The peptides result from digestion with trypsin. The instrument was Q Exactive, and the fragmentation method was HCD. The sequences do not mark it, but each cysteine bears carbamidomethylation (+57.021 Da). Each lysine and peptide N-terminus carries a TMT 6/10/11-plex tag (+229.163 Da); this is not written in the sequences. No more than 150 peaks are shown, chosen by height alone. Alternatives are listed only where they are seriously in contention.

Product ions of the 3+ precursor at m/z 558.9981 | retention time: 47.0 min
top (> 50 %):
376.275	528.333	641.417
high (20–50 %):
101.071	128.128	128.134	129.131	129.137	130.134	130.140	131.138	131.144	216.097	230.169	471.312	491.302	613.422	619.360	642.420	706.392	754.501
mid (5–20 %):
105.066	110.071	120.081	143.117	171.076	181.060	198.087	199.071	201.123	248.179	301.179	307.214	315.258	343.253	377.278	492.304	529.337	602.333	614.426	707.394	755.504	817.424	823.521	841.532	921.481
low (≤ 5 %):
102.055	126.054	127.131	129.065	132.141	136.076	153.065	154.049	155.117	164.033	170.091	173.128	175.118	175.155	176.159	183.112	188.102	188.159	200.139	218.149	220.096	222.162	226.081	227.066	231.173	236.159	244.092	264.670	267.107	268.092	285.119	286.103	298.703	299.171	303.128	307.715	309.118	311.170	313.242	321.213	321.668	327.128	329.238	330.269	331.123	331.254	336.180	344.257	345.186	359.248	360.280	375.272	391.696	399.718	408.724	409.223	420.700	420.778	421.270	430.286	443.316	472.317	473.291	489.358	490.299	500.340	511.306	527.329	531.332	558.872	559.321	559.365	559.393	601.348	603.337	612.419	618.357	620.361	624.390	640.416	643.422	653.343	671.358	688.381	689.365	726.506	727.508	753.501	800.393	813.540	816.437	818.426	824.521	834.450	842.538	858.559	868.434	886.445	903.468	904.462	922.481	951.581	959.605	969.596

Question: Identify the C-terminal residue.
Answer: K, that is, lysine.

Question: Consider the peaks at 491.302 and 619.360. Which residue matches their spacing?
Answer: The gap comes to 128.058. The residue that fits is glutamine (Q), residue mass 128.059.

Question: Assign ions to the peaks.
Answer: 376.28: y1 +K; 491.30: y2 +D; 619.36: y3 +Q; 706.39: y4 +S; 834.45: y5 +Q; 921.48: y6 +S; 343.25: b1 +L; 471.31: b2 +Q; 528.33: b3 +G; 641.42: b4 +I; 754.50: b5 +L; 841.53: b6 +S; 969.60: b7 +Q; 359.25: y1-NH3; 473.29: y2-H2O; 601.35: y3-H2O; 602.33: y3-NH3; 301.18: y3-H2O²⁺; 688.38: y4-H2O; 689.37: y4-NH3; 345.19: y4-NH3²⁺; 816.44: y5-H2O; 817.42: y5-NH3; 408.72: y5-H2O²⁺; 903.47: y6-H2O; 511.31: b3-NH3; 624.39: b4-NH3; 823.52: b6-H2O; 951.58: b7-H2O; 315.26: a1; 443.32: a2; 500.34: a3; 613.42: a4; 726.51: a5; 813.54: a6; 173.13: internal-LS-CO; 183.11: internal-LS-H2O; 188.10: internal-SQ-CO; 198.09: internal-SQ-H2O; 201.12: internal-LS; 216.10: internal-SQ; 244.09: internal-QD; 285.12: internal-SQS-H2O; 299.17: internal-QGI; 303.13: internal-SQS; 331.12: internal-SQD; 101.07: immonium Q; 230.17: whole tag; 127.13: tag reporter; 128.13: tag reporter; 128.13: tag reporter; 129.13: tag reporter; 129.14: tag reporter; 130.13: tag reporter; 130.14: tag reporter; 131.14: tag reporter; 131.14: tag reporter; 132.14: tag reporter iso1; 231.17: whole tag iso1; 344.26: b1 iso1; 377.28: y1 iso1; 409.22: y5-H2O²⁺ iso1; 472.32: b2 iso1; 492.30: y2 iso1; 529.34: b3 iso1; 603.34: y3-NH3 iso1; 614.43: a4 iso1; 620.36: y3 iso1; 642.42: b4 iso1; 643.42: b4 iso2; 707.39: y4 iso1; 727.51: a5 iso1; 755.50: b5 iso1; 818.43: y5-NH3 iso1; 824.52: b6-H2O iso1; 842.54: b6 iso1; 922.48: y6 iso1

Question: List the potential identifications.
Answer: LQGILSQSQDK - high

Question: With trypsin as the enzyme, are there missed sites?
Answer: The peptide contains none.

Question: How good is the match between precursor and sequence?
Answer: The expected m/z is 558.9979, making the error +0.4 ppm.

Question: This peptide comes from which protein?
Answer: Golgin subfamily A member 4 (GOLGA4, Q13439), residues 174 to 184.